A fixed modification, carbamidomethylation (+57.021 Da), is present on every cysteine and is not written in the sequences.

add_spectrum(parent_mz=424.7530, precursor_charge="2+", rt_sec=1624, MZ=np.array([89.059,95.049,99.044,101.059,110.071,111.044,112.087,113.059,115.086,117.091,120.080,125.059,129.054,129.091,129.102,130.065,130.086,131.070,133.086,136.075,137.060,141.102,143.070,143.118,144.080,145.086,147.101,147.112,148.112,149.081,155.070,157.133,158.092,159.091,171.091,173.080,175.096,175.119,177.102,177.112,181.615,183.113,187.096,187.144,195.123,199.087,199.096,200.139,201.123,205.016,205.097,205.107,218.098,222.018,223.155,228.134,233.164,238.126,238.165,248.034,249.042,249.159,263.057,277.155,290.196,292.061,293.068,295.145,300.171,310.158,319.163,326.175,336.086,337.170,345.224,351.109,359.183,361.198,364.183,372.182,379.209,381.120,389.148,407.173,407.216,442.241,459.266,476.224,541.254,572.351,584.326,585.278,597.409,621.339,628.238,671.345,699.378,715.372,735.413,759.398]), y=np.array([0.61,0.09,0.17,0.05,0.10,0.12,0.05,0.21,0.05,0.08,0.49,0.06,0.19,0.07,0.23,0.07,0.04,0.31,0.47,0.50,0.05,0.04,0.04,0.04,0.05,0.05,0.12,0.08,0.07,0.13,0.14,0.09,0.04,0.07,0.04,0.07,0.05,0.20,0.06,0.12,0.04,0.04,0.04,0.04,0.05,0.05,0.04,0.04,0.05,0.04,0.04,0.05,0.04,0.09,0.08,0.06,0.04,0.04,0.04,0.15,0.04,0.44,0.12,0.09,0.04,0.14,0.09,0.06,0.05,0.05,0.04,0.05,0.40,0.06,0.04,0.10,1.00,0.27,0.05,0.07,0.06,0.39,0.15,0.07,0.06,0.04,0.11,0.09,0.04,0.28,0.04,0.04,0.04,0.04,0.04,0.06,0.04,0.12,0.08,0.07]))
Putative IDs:
#1 LYINIGR | 0.75
Assignments:
| m/z | ion |
|---|---|
| 175.119 | y1 |
| 345.224 | y3 |
| 459.266 | y4 |
| 572.351 | y5 |
| 735.413 | y6 |
| 277.155 | b2 |
| 158.092 | y1-NH3 |
| 442.241 | y4-NH3 |
| 249.159 | a2 |
| 112.087 | imm R-NH3 |
| 136.075 | imm Y |

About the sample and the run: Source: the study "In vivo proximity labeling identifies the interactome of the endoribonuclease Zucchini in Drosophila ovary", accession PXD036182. Biological source: Drosophila melanogaster. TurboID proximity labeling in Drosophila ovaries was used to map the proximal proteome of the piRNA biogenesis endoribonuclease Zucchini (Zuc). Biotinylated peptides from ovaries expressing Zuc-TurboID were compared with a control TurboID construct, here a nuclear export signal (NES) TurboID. Experimental condition: material: ovary; extract: streptavidin-enriched biotinylated peptides. The protease used was trypsin. Which instrument and fragmentation? Orbitrap Eclipse and HCD.